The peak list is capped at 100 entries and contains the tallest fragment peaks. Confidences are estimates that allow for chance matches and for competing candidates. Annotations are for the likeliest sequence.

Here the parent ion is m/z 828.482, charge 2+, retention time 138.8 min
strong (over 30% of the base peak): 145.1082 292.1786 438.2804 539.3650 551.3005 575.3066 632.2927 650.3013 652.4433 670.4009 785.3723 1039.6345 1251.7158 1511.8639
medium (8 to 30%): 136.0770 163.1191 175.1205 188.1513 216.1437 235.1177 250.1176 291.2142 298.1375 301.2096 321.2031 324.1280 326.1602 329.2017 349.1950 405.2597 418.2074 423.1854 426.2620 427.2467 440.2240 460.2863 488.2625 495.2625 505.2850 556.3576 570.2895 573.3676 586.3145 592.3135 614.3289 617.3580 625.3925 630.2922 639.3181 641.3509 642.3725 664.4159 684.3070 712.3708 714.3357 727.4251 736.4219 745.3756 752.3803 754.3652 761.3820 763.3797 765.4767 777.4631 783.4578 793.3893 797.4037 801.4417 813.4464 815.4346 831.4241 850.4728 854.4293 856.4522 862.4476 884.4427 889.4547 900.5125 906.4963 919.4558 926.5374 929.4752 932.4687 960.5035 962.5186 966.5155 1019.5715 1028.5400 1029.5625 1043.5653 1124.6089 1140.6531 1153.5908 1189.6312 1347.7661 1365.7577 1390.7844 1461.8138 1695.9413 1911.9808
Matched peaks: 175.1205 [y1 +R] | 813.4464 [y7] | 926.5374 [y8 +L] | 1039.6345 [y9 +L] | 1251.7158 [y11 +PD] | 292.1786 [b1 +[iTRAQ4plex]-F] | 405.2597 [b2 +L] | 617.3580 [y11-H2O++] | 1347.7661 [y12-NH3] | 145.1082 [intact tag]
Match: [iTRAQ4plex]-FLPDLLTAPQQIR [fairly confident, 90%]
Monoisotopic mass: 1654.9528 Da

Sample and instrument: Source species: Acidithiobacillus ferrooxidans ATCC 53993. Cells washed, sonicated; proteins precipitated, reduced (TCEP), alkylated (MMTS), trypsin-digested, iTRAQ 4-plex labelled (114 control, 115 adapted 100 mM CdSO4, 116 75 mM CdSO4 shock), pooled; nanoLC C18 250 min gradient, TripleTOF 5600 IDA. The sample: strain: ATCC 53993; material: cells; itraq mix: control (114), adapted to 100 mM CdSO4 (115), 60 min shock in 75 mM CdSO4 (116). Cleavage enzyme: trypsin. MS used: TripleTOF 5600.